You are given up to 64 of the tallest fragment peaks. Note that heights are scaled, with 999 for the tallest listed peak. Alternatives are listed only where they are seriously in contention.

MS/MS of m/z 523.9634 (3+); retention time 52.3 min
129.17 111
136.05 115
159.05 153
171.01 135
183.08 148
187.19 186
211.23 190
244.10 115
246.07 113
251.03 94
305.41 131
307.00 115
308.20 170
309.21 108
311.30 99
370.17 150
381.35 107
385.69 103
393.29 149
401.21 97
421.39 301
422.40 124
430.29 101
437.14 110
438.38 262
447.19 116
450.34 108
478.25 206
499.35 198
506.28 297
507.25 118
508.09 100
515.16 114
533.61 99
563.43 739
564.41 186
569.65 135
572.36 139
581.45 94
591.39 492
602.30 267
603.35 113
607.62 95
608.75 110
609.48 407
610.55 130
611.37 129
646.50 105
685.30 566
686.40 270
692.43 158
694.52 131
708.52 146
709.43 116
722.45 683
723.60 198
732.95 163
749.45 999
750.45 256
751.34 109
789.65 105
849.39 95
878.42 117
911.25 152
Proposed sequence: IPPIIGMVGEGLM[Oxidation]VK
Probability: 0.99
Molecular formula: C71H124N16O19S2
Monoisotopic mass: 1568.8670 Da
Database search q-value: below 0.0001
Measured neutral mass: 1568.868 Da
Order not fixed by the main ion series: I1-P2, I5-G6, M13-K15
Explained peaks:
129.17 111 y1-H2O
136.05 115 unassigned
159.05 153 unassigned
171.01 135 unassigned
183.08 148 unassigned
187.19 186 unassigned
211.23 190 b2
244.10 115 unassigned
246.07 113 unassigned
251.03 94 unassigned
305.41 131 unassigned
307.00 115 unassigned
308.20 170 b3
309.21 108 unassigned
311.30 99 unassigned
370.17 150 unassigned
381.35 107 unassigned
385.69 103 unassigned
393.29 149 y3
401.21 97 unassigned
421.39 301 b4
422.40 124 unassigned
430.29 101 unassigned
437.14 110 unassigned
438.38 262 unassigned
447.19 116 unassigned
450.34 108 unassigned
478.25 206 unassigned
499.35 198 unassigned
506.28 297 y4
507.25 118 y4 isotope
508.09 100 unassigned
515.16 114 unassigned
533.61 99 unassigned
563.43 739 y5
564.41 186 y5 isotope
569.65 135 unassigned
572.36 139 unassigned
581.45 94 unassigned
591.39 492 b6
602.30 267 unassigned
603.35 113 unassigned
607.62 95 unassigned
608.75 110 unassigned
609.48 407 unassigned
610.55 130 unassigned
611.37 129 unassigned
646.50 105 unassigned
685.30 566 unassigned
686.40 270 unassigned
692.43 158 y6
694.52 131 unassigned
708.52 146 unassigned
709.43 116 unassigned
722.45 683 b7
723.60 198 b7 isotope
732.95 163 unassigned
749.45 999 y7
750.45 256 y7 isotope
751.34 109 unassigned
789.65 105 unassigned
849.39 95 unassigned
878.42 117 unassigned
911.25 152 unassigned

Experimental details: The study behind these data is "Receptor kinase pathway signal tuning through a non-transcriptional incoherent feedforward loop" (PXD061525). The sample comes from Arabidopsis thaliana. Recorded for this sample: treatment: CLE45 peptide; material: roots; dose: 20 nM; time: 3 h treatment; extract: anti-GFP immunoprecipitate, gel lane 15-250 kDa. Proteins were proteolysed with trypsin. The spectra were recorded on Orbitrap Fusion. Low-resolution MS/MS; allow 0.5 m/z on fragment masses.